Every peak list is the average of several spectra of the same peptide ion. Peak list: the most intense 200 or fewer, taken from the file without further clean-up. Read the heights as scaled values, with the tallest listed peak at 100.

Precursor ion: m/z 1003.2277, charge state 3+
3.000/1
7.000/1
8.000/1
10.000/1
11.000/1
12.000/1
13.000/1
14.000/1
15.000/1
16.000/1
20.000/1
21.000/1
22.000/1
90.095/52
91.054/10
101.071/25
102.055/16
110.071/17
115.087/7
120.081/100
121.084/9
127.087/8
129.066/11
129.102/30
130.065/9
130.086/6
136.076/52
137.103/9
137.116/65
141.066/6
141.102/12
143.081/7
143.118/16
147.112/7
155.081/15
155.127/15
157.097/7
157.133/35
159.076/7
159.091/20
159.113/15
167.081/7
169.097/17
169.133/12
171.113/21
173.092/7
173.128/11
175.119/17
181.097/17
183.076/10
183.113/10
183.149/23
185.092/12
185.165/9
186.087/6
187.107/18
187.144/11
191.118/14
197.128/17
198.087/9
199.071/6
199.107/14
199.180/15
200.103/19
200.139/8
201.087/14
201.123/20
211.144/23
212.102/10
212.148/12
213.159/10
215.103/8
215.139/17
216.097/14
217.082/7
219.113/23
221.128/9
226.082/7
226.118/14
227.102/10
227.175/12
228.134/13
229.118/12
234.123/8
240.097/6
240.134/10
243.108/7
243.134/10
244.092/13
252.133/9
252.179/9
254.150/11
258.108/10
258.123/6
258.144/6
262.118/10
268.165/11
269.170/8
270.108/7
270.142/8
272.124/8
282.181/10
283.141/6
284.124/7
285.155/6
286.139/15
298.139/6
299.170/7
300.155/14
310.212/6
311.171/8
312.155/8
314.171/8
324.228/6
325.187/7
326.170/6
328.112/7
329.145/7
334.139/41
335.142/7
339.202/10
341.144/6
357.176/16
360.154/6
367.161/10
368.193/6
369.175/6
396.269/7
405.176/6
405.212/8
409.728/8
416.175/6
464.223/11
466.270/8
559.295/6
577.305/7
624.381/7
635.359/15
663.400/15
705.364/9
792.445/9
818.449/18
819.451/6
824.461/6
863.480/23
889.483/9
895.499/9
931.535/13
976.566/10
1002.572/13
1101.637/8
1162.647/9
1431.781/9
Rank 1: ALPDDKLQLIVAIADPTAWIAEGSK[Label:13C(6)15N(2)]LDK[Label:13C(6)15N(2)] (90%)
Explained intensity: 15%
Bonds covered: 8 of 27
Organism: Escherichia coli
Fragment matches: immonium Q at 101.071, immonium E at 102.055, y1-H2O at 137.116, y1 at 155.127, a2 at 157.133, immonium W at 159.091, b3 at 282.181, b6-NH3²⁺ at 312.155, y6 at 663.400, y7 at 792.445, y8 at 863.480, y9 at 976.566, y10 at 1162.647, y13 at 1431.781

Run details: The sample material stems from Escherichia coli. MS/MS fragmentation: HCD.